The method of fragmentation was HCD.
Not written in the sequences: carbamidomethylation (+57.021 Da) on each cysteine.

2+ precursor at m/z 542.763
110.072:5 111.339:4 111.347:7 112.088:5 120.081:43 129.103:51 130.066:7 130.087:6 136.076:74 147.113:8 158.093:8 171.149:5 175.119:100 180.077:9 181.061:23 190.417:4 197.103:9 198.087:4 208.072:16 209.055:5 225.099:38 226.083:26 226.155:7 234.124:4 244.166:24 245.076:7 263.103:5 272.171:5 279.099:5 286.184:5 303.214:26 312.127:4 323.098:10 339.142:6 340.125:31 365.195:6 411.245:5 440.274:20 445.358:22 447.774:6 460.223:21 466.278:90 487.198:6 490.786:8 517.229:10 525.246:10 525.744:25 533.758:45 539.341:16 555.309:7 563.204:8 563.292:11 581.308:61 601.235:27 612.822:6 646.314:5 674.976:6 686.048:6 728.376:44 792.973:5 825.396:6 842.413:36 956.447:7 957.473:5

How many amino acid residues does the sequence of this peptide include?
A total of 8 residues.

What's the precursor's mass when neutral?
Computed: 1083.511 Da. Method: (m/z − 1.00728) × 2.

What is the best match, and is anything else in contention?
QNNFDYKR [99%]

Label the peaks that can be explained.
175.119: y1
466.278: y3
136.076: immonium Y
581.308: y4
533.758: precursor-H2O++
728.376: y5
120.081: immonium F
225.099: b2-H2O
842.413: y6
340.125: b3-NH3
601.235: b5-H2O
303.214: y2
226.083: b2-NH3
563.292: y4-H2O
158.093: y1-NH3
956.447: y7
825.396: y6-NH3
339.142: b3-H2O
487.198: b4-NH3
112.088: immonium R-NH3
279.099: int(DY)
286.184: y2-NH3
263.103: int(FD)

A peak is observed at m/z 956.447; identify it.
The peak at m/z 956.447 is the ion y7, which here means the last 7 residues (NNFDYKR), charge 1+.